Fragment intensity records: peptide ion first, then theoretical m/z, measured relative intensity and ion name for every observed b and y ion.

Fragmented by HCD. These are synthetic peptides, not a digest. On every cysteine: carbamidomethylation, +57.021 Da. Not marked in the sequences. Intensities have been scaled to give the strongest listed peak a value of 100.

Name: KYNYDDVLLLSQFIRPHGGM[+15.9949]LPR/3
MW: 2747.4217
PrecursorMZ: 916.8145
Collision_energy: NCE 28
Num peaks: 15
175.119 72 y1
292.166 33 b2
569.272 30 b4
756.399 46 y13^2
799.326 29 b6
812.941 38 y14^2
869.483 63 y15^2
880.446 23 y8
926.025 88 y16^2
975.559 47 y17^2
1033.072 63 y18^2
1090.586 98 y19^2
1172.118 68 y20^2
1229.139 100 y21^2
1310.671 68 y22^2

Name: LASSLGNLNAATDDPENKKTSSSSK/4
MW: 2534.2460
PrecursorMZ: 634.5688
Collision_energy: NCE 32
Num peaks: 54
147.113 3 y1
185.128 46 b2
234.145 4 y2
272.160 6 b3
321.177 4 y3
359.193 4 b4
408.209 4 y4
426.743 2 y8^2
436.553 1 y12^3
472.277 6 b5
483.764 4 y9^2
495.241 7 y5
508.578 5 y14^3
529.298 2 b6
532.257 3 y15^3
548.286 2 y10^2
555.936 1 y16^3
593.950 1 y17^3
596.289 9 y6
596.812 100 y11^2
631.645 2 y18^3
643.341 12 b7
654.326 24 y12^2
688.666 2 y20^3
711.839 23 y13^2
724.384 9 y7
726.361 5 y21^3
755.372 1 y22^3
756.425 5 b8
762.363 70 y14^2
784.382 2 y23^3
797.054 1 b24^3
797.881 60 y15^2
808.061 1 y24^3
833.400 40 y16^2
852.479 4 y8
870.468 4 b9
890.421 42 y17^2
906.442 1 b18^2
941.505 3 b10
946.963 10 y18^2
966.521 4 y9
1003.985 5 y19^2
1012.542 1 b11
1032.496 17 y20^2
1064.529 1 b21^2
1089.038 3 y21^2
1095.564 1 y10
1132.554 1 y22^2
1192.617 13 y11
1307.644 3 y12
1422.671 1 y13
1523.718 1 y14
1594.755 1 y15

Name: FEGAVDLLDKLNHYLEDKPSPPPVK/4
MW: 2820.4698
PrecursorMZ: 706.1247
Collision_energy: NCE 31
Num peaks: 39
147.113 11 y1
277.118 43 b2
334.140 13 b3
343.234 3 y3
361.216 8 y7^2
405.177 8 b4
425.263 4 y8^2
440.287 4 y4
482.777 3 y9^2
504.245 1 b5
537.340 13 y5
547.298 1 y10^2
621.344 4 y16^3
624.372 2 y6
659.686 2 y17^3
685.372 6 y12^2
697.381 13 y18^3
701.025 2 b18^3
721.424 19 y7
726.878 4 b13^2
735.076 8 y19^3
753.901 3 y13^2
773.418 26 y20^3
806.441 23 y21^3
810.923 4 y14^2
830.120 7 y22^3
845.440 2 b8
849.127 100 y23^3
867.465 4 y15^2
892.141 19 y24^3
892.462 34 b24^3
931.512 6 y16^2
964.546 2 y9
989.026 7 y17^2
1045.568 5 y18^2
1093.589 5 y10
1102.110 4 y19^2
1159.623 5 y20^2
1206.673 4 y11

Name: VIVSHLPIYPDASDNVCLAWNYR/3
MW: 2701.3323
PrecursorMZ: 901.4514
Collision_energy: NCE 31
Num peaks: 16
175.119 29 y1
213.160 47 b2
338.182 32 y2
452.225 36 y3
536.319 29 b5
638.305 67 y4
649.403 92 b6
709.342 66 y5
811.415 10 b15^2
822.426 46 y6
840.875 11 y14^2
859.540 37 b8
982.456 100 y7
1022.603 53 b9
1081.525 19 y8
1195.568 19 y9

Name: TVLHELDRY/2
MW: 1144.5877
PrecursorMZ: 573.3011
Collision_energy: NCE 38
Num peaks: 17
182.081 8 y1
201.123 57 b2
338.182 39 y2
416.701 81 y6^2
451.266 4 b4
453.209 9 y3
473.243 14 y7^2
482.764 2 b8^2
522.777 1 y8^2
566.293 44 y4
580.309 2 b5
693.393 1 b6
695.336 100 y5
808.420 1 b7
832.395 66 y6
945.479 47 y7
1044.547 1 y8

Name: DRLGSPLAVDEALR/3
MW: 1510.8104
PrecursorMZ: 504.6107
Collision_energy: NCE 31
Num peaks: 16
175.119 16 y1
288.203 5 y2
313.666 40 b6^2
359.240 14 y3
370.208 7 b7^2
405.727 11 b8^2
442.241 1 b4
488.283 36 y4
529.273 52 b5
603.310 100 y5
702.378 48 y6
739.410 47 b7
773.415 52 y7
810.447 59 b8
886.499 5 y8
909.515 2 b9

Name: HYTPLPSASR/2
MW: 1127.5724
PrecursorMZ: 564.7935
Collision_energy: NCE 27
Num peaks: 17
175.119 2 y1
259.140 1 y5^2
262.151 1 y2
301.130 91 b2
364.208 4 y7^2
402.177 29 b3
414.732 2 y8^2
420.220 1 y4
496.264 1 y9^2
517.273 11 y5
612.314 3 b5
630.357 2 y6
727.410 78 y7
828.457 100 y8
867.436 1 b8
954.468 1 b9
991.521 35 y9

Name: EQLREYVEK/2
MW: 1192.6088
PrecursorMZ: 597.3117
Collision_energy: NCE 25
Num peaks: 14
147.113 56 y1
258.108 4 b2
276.155 45 y2
375.224 11 y3
459.738 4 b7^2
524.259 5 b8^2
532.790 32 y8^2
538.287 19 y4
656.336 13 b5
667.330 10 y5
819.400 20 b6
918.468 72 b7
936.515 11 y7
1047.510 100 b8

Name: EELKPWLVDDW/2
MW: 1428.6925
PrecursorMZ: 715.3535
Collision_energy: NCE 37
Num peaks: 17
205.097 100 y1
259.092 44 b2
320.124 50 y2
372.177 9 b3
435.151 5 y3
500.271 3 b4
534.219 2 y4
597.324 4 b5
647.304 1 y5
783.404 5 b6
896.488 8 b7
930.436 5 y7
995.556 2 b8
1058.531 2 y8
1110.583 2 b9
1171.615 1 y9
1225.610 2 b10

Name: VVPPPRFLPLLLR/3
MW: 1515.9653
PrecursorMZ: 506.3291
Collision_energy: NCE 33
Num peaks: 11
175.119 4 y1
199.144 7 b2
288.203 1 y2
306.216 2 y5^2
401.287 1 y3
514.371 1 y4
562.869 13 y9^2
611.395 45 y10^2
659.922 100 y11^2
709.456 1 y12^2
871.576 1 y7